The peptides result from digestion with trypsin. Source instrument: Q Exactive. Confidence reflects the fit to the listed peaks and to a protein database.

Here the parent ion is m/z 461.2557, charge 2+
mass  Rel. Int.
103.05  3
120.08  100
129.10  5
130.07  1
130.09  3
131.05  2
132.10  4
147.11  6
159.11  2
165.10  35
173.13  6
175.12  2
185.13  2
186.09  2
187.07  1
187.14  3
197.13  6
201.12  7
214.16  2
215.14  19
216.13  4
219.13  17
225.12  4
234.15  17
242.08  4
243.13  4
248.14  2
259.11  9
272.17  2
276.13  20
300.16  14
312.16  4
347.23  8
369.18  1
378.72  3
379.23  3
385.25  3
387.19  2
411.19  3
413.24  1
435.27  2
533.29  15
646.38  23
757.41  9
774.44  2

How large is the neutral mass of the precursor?
920.497 Da, found by subtracting 1.00728 from the m/z and multiplying the difference by 2.

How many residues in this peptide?
The peptide is 8 residues long.

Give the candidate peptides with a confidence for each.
{"FQIADISK": 0.99}

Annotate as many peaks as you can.
ion	m/z
imm(F)	120.08
y6	646.38
b2	276.13
y2	234.15
y5	533.29
internal IAD	300.16
y7-NH3	757.41
b2-NH3	259.11
y3	347.23
internal IS	201.12
internal IS-CO	173.13
y1	147.11
y1-H2O	129.10
y2-H2O	216.13
y7-H2O^2+	378.72
y1-NH3	130.09
y7	774.44
internal ADIS	387.19
internal IA	185.13
a2	248.14
internal IADI	413.24
internal AD	187.07